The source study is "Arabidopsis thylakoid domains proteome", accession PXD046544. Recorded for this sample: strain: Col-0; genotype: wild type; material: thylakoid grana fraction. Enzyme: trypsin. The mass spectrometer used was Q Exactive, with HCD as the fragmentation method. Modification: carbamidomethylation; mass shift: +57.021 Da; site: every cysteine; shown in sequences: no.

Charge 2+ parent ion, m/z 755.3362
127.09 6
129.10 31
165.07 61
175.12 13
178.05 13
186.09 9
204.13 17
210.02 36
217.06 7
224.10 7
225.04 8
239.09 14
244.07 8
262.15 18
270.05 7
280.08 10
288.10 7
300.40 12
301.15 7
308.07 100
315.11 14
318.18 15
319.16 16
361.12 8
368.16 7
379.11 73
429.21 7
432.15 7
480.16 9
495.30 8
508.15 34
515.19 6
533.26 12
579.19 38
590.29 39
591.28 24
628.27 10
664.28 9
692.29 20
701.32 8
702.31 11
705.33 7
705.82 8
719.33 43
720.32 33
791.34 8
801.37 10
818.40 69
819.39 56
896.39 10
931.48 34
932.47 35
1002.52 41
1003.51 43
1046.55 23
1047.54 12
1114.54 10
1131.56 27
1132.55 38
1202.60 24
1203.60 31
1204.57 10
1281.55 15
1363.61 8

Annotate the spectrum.
204.13 y2; 318.18 y3; 533.26 y5; 590.29 y6; 719.33 y7; 818.40 y8; 931.48 y9; 1002.52 y10; 1131.56 y11; 1202.60 y12; 308.07 b2; 379.11 b3; 508.15 b4; 579.19 b5; 791.34 b7; 129.10 y1-H2O; 301.15 y3-NH3; 429.21 y4-NH3; 701.32 y7-H2O; 702.31 y7-NH3; 801.37 y8-NH3; 1114.54 y11-NH3; 244.07 b2-CH4SO; 315.11 b3-CH4SO; 515.19 b5-CH4SO; 628.27 b6-CH4SO; 280.08 a2; 480.16 a4; 361.12 internal CAE; 432.15 internal CAEA; 1203.60 y12 isotope

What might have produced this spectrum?
M[Oxidation]CAEAIVEGSQNGK (99%)